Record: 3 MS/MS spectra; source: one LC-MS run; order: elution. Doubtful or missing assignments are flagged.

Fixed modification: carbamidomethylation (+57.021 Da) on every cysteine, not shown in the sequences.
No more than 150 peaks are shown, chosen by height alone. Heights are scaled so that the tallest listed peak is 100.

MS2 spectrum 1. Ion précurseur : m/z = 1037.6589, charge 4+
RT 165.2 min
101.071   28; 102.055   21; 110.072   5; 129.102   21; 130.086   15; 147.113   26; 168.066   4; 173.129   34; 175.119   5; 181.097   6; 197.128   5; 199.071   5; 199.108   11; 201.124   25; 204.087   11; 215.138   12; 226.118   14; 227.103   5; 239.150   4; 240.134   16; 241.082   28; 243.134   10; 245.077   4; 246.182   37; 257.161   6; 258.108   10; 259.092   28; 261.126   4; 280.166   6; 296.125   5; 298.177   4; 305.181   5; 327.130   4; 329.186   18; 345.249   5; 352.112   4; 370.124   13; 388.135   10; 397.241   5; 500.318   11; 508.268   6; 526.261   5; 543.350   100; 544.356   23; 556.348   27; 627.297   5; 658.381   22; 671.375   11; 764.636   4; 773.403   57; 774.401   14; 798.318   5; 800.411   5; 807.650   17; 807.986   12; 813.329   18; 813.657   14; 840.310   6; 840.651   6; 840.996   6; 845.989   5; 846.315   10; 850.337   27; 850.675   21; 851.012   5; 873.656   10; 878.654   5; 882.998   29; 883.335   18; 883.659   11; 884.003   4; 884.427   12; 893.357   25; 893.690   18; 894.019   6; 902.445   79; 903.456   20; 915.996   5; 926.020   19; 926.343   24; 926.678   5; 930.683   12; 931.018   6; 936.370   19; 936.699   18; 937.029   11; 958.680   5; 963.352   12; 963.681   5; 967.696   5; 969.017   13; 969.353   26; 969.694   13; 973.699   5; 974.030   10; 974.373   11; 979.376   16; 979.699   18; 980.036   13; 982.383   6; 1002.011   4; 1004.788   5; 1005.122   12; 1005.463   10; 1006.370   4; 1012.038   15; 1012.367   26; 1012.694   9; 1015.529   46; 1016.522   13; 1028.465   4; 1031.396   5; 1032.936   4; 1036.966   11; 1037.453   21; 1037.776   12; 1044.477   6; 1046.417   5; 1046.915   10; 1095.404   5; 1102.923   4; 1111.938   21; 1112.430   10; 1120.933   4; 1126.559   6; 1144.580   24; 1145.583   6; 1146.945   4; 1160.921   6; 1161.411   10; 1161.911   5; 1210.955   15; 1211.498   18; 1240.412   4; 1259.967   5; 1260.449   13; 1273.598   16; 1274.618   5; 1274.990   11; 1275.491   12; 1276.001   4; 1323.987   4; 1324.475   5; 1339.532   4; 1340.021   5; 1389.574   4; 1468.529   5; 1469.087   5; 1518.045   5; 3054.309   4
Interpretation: SLQKVDEEDS(ph)DEESHHDEMS(ph)EQEEELEDDPTVVK as its M+1 isotope
Est. probability: 0.60
Alternative assignments: SLQKVDEEDSDEES(ph)HHDEMS(ph)EQEEELEDDPTVVK as its M+1 isotope, 0.35
Labelled peaks (best match):
y5: 543.350
y8: 902.445
y7: 773.403
y9: 1015.529
y2: 246.182
y3++: 173.129
int(EE-H2O): 241.082
int(EE): 259.092
immonium Q: 101.071
b5: 556.348
y1: 147.113
b2: 201.124
y10: 1144.580
y5 iso1: 544.356
y6: 658.381
b19-H3PO4++: 1111.938
immonium E: 102.055
y1-H2O: 129.102
b10: 1211.498
b3: 329.186
y24+++: 979.376
y11: 1273.598
y1-NH3: 130.086
y7 iso1: 774.401
int(EEE-H2O): 370.124
y4-NH3++: 215.138
y8-H2O: 884.427
int(PT): 199.108
b6: 671.375
b18-H3PO4++ iso1: 1046.915
int(EEE): 388.135
int(EL): 243.134
int(EQ): 258.108
b19-H3PO4++ iso1: 1112.430
int(PT-H2O): 181.097
y9++: 508.268
y10 iso1: 1145.583
y10-H2O: 1126.559
b9: 1044.477
int(PTV-H2O): 280.166
b19++: 1160.921
int(QK): 257.161
b23+++: 958.680
int(PTVV): 397.241
b18-H3PO4++: 1046.417
y3: 345.249
b18++: 1095.404
immonium H: 110.072
b7: 800.411
b21-H3PO4++: 1259.967
b22-H3PO4++: 1323.987
int(DE): 245.077
int(PTV): 298.177

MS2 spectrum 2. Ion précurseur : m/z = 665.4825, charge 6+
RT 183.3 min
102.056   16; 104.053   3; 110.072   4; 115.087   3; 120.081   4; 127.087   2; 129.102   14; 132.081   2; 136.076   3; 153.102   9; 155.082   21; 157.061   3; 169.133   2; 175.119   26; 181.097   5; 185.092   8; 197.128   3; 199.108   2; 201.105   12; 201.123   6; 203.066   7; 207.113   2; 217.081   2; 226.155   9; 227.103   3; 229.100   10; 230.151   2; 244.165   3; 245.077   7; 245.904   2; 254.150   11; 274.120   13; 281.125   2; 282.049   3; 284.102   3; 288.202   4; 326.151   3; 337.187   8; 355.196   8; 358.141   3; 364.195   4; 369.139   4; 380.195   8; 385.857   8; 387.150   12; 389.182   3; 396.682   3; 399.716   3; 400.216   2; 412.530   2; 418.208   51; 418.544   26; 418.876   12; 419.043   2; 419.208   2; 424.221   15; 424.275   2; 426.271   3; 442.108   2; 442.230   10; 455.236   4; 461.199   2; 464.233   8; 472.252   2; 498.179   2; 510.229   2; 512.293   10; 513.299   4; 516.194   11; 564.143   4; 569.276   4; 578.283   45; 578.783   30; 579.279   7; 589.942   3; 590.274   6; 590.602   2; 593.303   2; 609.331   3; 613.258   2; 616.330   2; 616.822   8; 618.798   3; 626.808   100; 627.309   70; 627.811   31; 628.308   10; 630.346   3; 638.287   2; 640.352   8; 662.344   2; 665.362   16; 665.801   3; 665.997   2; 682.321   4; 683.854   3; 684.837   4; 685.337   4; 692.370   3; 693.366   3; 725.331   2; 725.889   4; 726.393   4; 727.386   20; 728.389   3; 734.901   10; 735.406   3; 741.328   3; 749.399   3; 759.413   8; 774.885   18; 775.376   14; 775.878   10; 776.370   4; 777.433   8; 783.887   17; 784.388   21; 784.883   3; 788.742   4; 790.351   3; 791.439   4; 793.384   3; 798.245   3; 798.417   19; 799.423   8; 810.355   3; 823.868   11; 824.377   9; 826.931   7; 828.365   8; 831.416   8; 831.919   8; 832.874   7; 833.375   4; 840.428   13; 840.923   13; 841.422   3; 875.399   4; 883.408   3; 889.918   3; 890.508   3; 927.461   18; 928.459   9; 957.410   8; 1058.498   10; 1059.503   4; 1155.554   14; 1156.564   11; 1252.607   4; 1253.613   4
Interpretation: NS(ph)PVTKT(ph)PPRDLPTIPGVTSPSSDEPPMEASQSHLR as its M+2 isotope
Est. probability: 0.90
Alternative assignments: NS(ph)PVT(ph)KTPPRDLPTIPGVTSPSSDEPPMEASQSHLR as its M+2 isotope, 0.10
Stretches of unproven order: N1-S2, P3-T14, I15-S20, P21-E25, S33-H34
Labelled peaks (best match):
y11++: 626.808
y11++ iso1: 627.309
y11+++: 418.208
y10++: 578.283
y11++ iso2: 627.811
y10++ iso1: 578.783
y11+++ iso1: 418.544
y1: 175.119
int(PG): 155.082
b14-H3PO4++ iso1: 784.388
y6: 727.386
y7: 798.417
y8: 927.461
b14-H3PO4++: 783.887
immonium E: 102.056
y10: 1155.554
b15-H3PO4++: 840.428
b15-H3PO4++ iso1: 840.923
int(PM-CO): 201.105
y11+++ iso2: 418.876
int(PSSD): 387.150
int(PGV): 254.150
b14-H2O++: 823.868
int(PSSDE): 516.194
y10 iso1: 1156.564
y4: 512.293
y9: 1058.498
int(PGVTS): 442.230
y11++ iso3: 628.308
int(PM): 229.100
y8 iso1: 928.459
b14-H2O++ iso1: 824.377
int(PGVT): 355.196
y7 iso1: 799.423
b4-H3PO4: 380.195
y5: 640.352
y8++: 464.233
y10+++: 385.857
int(SP): 185.092
b14++: 832.874
int(DE): 245.077
y10++ iso2: 579.279
int(SD): 203.066
y16+++ iso1: 590.274
int(VT): 201.123
int(PT-H2O): 181.097
b12-H3PO4++: 684.837
b12-H3PO4++ iso1: 685.337
y9 iso1: 1059.503
y11: 1252.607
y11 iso1: 1253.613
immonium H: 110.072
y4 iso1: 513.299
y16-H2O++: 875.399
y8-H2O++: 455.236
y12-H2O++: 682.321
y6++: 364.195
y10-H2O++: 569.276
b14++ iso1: 833.375
y2: 288.202
int(PME): 358.141
immonium M: 104.053
y16+++: 589.942
b15-H3PO4++ iso2: 841.422
b7-H3PO4: 790.351
int(PV): 197.128
y7++: 399.716
b14-H3PO4++ iso2: 784.883
b6-H3PO4: 609.331
b2: 282.049
int(PVTK): 426.271
y6 iso1: 728.389
int(PPM): 326.151
int(EP): 227.103
int(PT): 199.108
b3-H3PO4: 281.125
y7++ iso1: 400.216
int(TK): 230.151
int(DE-CO): 217.081
int(VTKT(ph)): 510.229
y11+++ iso3: 419.208
int(PG-CO): 127.087
int(PV-CO): 169.133

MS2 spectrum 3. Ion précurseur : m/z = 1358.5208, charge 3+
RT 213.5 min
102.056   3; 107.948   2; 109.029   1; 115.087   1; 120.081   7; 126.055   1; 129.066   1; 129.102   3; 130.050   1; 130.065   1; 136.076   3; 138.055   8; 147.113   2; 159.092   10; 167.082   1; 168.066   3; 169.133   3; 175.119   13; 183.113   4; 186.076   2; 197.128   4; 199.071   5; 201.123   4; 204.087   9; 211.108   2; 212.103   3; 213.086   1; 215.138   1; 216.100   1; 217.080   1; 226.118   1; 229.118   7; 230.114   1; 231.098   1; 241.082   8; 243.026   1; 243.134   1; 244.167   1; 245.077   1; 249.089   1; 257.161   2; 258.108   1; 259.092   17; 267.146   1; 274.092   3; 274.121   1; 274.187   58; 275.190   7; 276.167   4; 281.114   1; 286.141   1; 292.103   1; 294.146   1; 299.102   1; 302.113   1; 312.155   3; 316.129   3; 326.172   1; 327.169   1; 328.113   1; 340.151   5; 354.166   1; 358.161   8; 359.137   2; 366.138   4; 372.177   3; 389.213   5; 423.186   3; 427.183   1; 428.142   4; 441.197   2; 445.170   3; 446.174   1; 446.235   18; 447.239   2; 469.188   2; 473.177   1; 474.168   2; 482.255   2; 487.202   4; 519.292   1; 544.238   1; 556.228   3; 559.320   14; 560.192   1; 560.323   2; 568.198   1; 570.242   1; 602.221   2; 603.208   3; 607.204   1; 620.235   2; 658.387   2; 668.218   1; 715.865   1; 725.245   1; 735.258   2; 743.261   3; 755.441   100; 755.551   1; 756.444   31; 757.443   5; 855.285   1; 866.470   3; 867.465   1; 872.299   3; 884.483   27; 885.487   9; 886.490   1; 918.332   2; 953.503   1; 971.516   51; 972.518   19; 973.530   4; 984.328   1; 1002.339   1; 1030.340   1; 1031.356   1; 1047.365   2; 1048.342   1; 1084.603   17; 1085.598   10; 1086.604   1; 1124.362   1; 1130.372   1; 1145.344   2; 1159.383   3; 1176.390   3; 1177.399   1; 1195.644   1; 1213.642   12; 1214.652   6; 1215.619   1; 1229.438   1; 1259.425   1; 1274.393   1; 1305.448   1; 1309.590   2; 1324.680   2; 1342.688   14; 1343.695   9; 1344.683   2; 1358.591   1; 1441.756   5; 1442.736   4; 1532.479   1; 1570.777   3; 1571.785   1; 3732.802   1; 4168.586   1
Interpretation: GATM(ox)NEDS(ph)NEEEEES(ph)ENDWEEVEELSEPVLGDVR as its M+2 isotope
Est. probability: 0.95
Alternative assignments: GATM(ox)NEDS(ph)NEEEEES(ph)EN(deam)DWEEVEELSEPVLGDVR as its M+1 isotope, 0.05
Stretches of unproven order: G1-A2, M4-E6, S8-E10, E14-E21
Labelled peaks (best match):
y7: 755.441
y2: 274.187
y9: 971.516
y7 iso1: 756.444
y8: 884.483
y9 iso1: 972.518
y4: 446.235
int(EE): 259.092
y10: 1084.603
y12: 1342.688
y5: 559.320
y1: 175.119
y11: 1213.642
immonium W: 159.092
y10 iso1: 1085.598
y8 iso1: 885.487
y12 iso1: 1343.695
int(EEV): 358.161
int(EE-H2O): 241.082
int(EV): 229.118
y2 iso1: 275.190
y11 iso1: 1214.652
y13: 1441.756
y3: 389.213
int(SE-H2O): 199.071
int(EEV-H2O): 340.151
y7 iso2: 757.443
int(LS-H2O): 183.113
int(PV): 197.128
int(LS): 201.123
int(EEVE): 487.202
int(WEE): 445.170
b6-NH3: 603.208
int(PV-CO): 169.133
b3-H2O: 212.103
immonium E: 102.056
y8-H2O: 866.470
int(WE): 316.129
int(EEL): 372.177
b4-H2O: 359.137
b6: 620.235
y5 iso1: 560.323
b10: 1145.344
b10-H3PO4: 1047.365
b7: 735.258
int(EV-H2O): 211.108
y6: 658.387
y4 iso1: 447.239
b5-NH3: 474.168
b6-H2O: 602.221
y12-H2O: 1324.680
y2-NH3: 257.161
b9-H3PO4: 918.332
int(SE): 217.080
int(WEE) iso1: 446.174
b12-H3PO4: 1305.448
int(EE-CO): 231.098
b3: 230.114
int(ED): 245.077
b11: 1274.393
int(EPV): 326.172
int(EEL-H2O): 354.166
int(EL): 243.134
int(TM(ox)): 249.089
y10 iso2: 1086.604
y9-H2O: 953.503
int(EL-CO): 215.138
int(DW-CO): 274.121
int(WEEV): 544.238
int(DW): 302.113
b13: 1532.479
b2: 129.066
y8 iso2: 886.490
b5-H2O: 473.177
int(LGD): 286.141

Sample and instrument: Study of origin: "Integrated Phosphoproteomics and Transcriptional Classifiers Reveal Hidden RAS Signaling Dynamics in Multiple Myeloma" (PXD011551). Organism(s): Homo sapiens. The sample: health: multiple myeloma; strain: AMO-1; extract: phosphopeptide enrichment (Fe3+-IMAC). The digest was prepared with trypsin. Data were collected with HCD fragmentation on Q Exactive Plus.